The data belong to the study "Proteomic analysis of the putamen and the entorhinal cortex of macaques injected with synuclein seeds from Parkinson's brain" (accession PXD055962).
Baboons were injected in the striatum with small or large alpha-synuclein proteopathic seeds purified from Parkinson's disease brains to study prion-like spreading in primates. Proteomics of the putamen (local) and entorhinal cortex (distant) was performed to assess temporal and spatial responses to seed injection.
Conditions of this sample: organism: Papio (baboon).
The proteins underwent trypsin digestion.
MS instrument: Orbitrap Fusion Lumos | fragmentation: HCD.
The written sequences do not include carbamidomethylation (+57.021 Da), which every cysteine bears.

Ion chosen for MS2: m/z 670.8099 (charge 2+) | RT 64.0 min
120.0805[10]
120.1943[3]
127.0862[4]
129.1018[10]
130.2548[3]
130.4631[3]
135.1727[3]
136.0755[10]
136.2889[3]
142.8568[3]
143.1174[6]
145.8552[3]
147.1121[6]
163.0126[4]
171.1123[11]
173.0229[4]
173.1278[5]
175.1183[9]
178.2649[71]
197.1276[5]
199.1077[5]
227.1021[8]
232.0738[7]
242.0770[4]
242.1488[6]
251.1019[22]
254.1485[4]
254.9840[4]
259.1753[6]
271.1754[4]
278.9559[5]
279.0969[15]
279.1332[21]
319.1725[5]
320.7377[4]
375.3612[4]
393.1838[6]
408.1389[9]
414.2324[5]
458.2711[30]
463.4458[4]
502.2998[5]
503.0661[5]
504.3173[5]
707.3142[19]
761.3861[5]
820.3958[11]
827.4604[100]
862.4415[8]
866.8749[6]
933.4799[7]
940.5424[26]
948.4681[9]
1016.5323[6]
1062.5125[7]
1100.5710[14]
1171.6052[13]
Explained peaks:
imm Y	136.0755
y1	175.1183
a2	251.1019
b2	279.0969
y3	319.1725
b3	408.1389
y6	707.3142
y7	820.3958
y8	933.4799
y9	1062.5125
Potential peptides:
  DYELLCLDGSR [99%]
PTMs: only the fixed ones; Molecular formula: C56H89N15O21S; Error: -1.9 ppm; Intensity explained: 19%; Cleavages seen: 6 of 10; From protein: Serotransferrin (TF, A0A8I5MY54); Location: 767-777; Measured neutral mass: 1339.605 Da
Apparently also in the isolation window: VAACLPIDDVLR, charge 2, m/z 671.36; its peaks: b2 171.1123, b3 242.1488, y4 502.2998, y7 827.4604, y8 940.5424, y9 1100.5710, y10 1171.6052